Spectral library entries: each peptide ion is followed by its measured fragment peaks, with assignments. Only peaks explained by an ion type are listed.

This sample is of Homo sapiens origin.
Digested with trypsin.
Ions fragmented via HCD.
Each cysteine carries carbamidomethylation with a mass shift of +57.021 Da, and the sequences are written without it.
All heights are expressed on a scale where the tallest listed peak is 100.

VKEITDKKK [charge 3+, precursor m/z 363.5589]
102.055 3 Imm-E
129.102 100 y1-H2O
130.086 9 y1-NH3
147.113 13 y1
193.642 4 y3-NH3++
202.155 5 y3++
257.197 7 y2-H2O
275.207 10 y2
357.212 3 b3
403.303 6 y3
422.250 11 y7-H2O++
431.254 5 y7++
486.291 5 y8-H2O++
486.794 5 y8-NH3++
495.302 12 y8++
518.328 4 y4
619.377 10 y5
732.458 5 y6
843.494 4 y7-H2O
861.502 6 y7
Conf.: 99%

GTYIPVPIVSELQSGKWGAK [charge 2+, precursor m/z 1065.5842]
129.102 10 y1-H2O
136.076 100 Imm-Y
141.066 3 b2-H2O
147.113 3 y1
169.134 15 internal-PV-CO
183.149 19 internal-IP-CO
197.128 8 internal-PV
211.144 19 internal-IP
275.170 5 y3
304.129 80 b3-H2O
310.212 9 internal-IPV
322.140 20 b3
461.251 7 y4
526.287 5 internal-PIVSE
589.345 3 y5
639.371 4 internal-PIVSEL
645.346 3 y12++
646.367 6 y6
733.400 10 y7
750.416 11 y14++
844.437 4 y8-NH3
861.456 6 y8
974.541 6 y9
1103.586 4 y10
1190.617 12 y11
1289.683 8 y12
1499.822 14 y14
1695.945 7 y16
Conf.: 99%